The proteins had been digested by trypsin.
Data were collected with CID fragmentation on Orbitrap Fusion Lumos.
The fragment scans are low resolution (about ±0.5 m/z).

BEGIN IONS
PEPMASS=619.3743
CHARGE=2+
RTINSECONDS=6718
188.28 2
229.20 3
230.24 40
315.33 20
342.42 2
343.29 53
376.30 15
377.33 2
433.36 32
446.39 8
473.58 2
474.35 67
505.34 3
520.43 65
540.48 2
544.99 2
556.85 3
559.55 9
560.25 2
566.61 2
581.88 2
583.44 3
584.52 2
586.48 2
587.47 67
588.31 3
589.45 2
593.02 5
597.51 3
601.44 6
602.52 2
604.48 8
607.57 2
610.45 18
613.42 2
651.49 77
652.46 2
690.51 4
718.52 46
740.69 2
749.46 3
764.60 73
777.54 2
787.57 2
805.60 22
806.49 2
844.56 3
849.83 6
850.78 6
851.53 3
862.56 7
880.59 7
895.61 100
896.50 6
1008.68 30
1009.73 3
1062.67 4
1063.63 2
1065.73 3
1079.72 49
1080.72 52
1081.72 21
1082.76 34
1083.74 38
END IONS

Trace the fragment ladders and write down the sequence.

A precursor at m/z 619.3743 with charge 2+ means a neutral mass of 1236.734 Da.

y ladder as read from the C-terminus, with water plus a proton (19.018) as the base:
y1 376.30: +357.28 = K(+229.16)
y2 433.36: +57.06 = G
y3 520.43: +87.07 = S
y4 651.49: +131.06 = M
y5 764.60: +113.11 = L/I
y6 895.61: +131.01 = M
Gap between the last y ion and the whole peptide (MH+): 342.13 = L/I with the terminal +229.16

b-ion ladder, read starting at the N-terminus, from a single proton (1.007):
b1 343.29: +342.28 = L/I with the terminal +229.16
b2 474.35: +131.06 = M
b3 587.47: +113.12 = L/I
b4 718.52: +131.05 = M
b5 805.60: +87.08 = S
b6 862.56: +56.96 = G
Mass difference, last b ion to MH+ minus H2O: 357.17 = K(+229.16)

The match is the peptide [+229.1629]-LMLMSGK[+229.1629]. Its calculated mass is 1236.734 Da. Telling L from I takes more than these masses.

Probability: 0.99
Assignments: a(1) (315.33) | b(1) (343.29) | y(1) (376.30) | y(1) isotope (377.33) | y(2) (433.36) | a(2) (446.39) | b(2) (474.35) | y(3) (520.43) | a(3) (559.55) | b(3) (587.47) | b(3) isotope (588.31) | precursor-H2O 2+ (610.45) | y(4) (651.49) | y(4) isotope (652.46) | a(4) (690.51) | b(4) (718.52) | y(5) (764.60) | a(5) (777.54) | b(5)-H2O (787.57) | b(5) (805.60) | b(5) isotope (806.49) | b(6)-H2O (844.56) | b(6) (862.56) | y(6) (895.61) | y(6) isotope (896.50)